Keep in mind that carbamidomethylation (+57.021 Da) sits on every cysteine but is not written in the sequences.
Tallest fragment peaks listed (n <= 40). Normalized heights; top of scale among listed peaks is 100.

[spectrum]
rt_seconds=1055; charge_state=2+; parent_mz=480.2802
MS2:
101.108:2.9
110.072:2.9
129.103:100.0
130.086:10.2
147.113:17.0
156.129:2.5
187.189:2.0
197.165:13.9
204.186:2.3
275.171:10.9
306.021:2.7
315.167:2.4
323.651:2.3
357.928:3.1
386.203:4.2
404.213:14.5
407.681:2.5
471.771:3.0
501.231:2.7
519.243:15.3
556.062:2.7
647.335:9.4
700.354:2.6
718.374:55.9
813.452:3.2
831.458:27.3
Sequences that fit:
1. KIAKDEGAK (confidence 0.99)
Mods: none | Monoisotopic mass: 958.5447 Da | Error: +1.1 ppm | Cleavages seen: 7 of 8 | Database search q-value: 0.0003 | Taxon: Homo sapiens
Peak assignments: 101.108 a1, 129.103 y1-H2O, 130.086 y1-NH3, 147.113 y1, 275.171 y3, 315.167 y6-H2O++, 386.203 y4-H2O, 404.213 y4, 471.771 p-NH3++, 501.231 y5-H2O, 519.243 y5, 647.335 y6, 700.354 y7-H2O, 718.374 y7, 813.452 b8, 831.458 y8

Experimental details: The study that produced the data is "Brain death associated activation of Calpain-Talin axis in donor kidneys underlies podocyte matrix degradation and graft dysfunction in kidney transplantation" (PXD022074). Sampled organism(s): Homo sapiens. Recorded for this sample: run type: fraction series; material: kidney cortex biopsy, pooled; fraction: gel slice 11. Proteolytic enzyme: trypsin. Instrument = Q Exactive HF.